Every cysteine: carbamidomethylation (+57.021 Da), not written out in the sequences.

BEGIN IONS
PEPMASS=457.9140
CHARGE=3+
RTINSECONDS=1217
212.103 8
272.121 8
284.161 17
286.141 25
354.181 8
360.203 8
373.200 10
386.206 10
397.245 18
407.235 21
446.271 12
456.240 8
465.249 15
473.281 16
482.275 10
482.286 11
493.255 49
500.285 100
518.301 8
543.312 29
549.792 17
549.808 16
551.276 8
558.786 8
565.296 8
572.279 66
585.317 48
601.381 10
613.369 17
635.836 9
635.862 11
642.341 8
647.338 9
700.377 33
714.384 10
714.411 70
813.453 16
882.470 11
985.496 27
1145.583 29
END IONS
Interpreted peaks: 286.141 = int. LGD, 360.203 = y3, 407.235 = y7^2, 456.240 = y8-NH3^2, 493.255 = y9^2, 549.792 = y10^2, 572.279 = y5, 585.317 = y11^2, 635.836 = y12^2, 700.377 = y6, 813.453 = y7, 985.496 = y9
Candidate: TTALGDLKDPNAR
Match confidence: 99%
Could also be: none found
Theoretical neutral mass: 1370.7154 Da
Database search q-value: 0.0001
Protein match: Ubiquinol-cytochrome c reductase iron-sulfur subunit (BruAb1_1532, F8WJT4)
Organism: Brucella abortus
Measured neutral mass: 1370.720 Da

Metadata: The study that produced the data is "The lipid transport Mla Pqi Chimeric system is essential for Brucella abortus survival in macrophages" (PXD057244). Sample: Brucella abortus. The sample: material: cell lysate; extract: Strep-tag affinity pull-down of MpcA (MagStrep XT beads). Digest: trypsin. Instrument of acquisition: timsTOF Pro.